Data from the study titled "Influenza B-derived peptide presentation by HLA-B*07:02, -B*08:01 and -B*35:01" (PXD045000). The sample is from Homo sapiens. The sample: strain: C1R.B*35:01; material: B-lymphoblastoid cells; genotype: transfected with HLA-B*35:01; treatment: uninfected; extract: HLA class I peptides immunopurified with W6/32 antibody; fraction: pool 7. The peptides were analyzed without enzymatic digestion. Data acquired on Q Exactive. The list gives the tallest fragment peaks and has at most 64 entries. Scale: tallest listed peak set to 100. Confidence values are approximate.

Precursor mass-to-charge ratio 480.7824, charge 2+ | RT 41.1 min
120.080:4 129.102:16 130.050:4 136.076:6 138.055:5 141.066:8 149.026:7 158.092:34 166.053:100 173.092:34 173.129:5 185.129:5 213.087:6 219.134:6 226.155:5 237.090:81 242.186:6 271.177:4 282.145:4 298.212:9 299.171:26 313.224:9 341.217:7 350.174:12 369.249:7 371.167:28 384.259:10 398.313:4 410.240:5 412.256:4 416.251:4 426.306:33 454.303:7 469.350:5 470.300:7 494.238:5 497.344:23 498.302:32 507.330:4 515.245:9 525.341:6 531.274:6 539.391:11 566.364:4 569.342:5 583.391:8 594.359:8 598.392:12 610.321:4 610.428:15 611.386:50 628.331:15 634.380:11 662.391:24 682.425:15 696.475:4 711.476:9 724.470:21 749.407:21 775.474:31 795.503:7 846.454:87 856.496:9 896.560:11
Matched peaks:
  166.053 y1
  237.090 y2
  350.174 y3
  662.391 y6
  775.474 y7
  299.171 b3
  498.302 b5
  611.386 b6
  724.470 b7
  795.503 b8
  173.092 y2-64
  470.300 y5-64
  598.392 y6-64
  711.476 y7-64
  282.145 b3-17
  410.240 b4-17
  594.359 b6-17
  158.092 a2
  271.177 a3
  583.391 a6
  696.475 a7
  185.129 internal AL
  242.186 internal LK
  298.212 internal AII
  313.224 internal ALK
  369.249 internal AIIA
  384.259 internal ALKA
  426.306 internal LKAI
First choice: NALKAIIAM[Oxidation]
Match confidence: confident, 99%
Modifications: oxidation on M9
Molecular formula: C42H77N11O12S
Precursor error: +3.0 ppm
Share of listed intensity explained: 60%
Bonds covered: 6 of 8
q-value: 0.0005
Source protein: Presenilin-associated rhomboid-like protein, mitochondrial (PARL, Q9H300)
Position in protein: 310-318
Taxon: Homo sapiens
Observed mass: 959.550 Da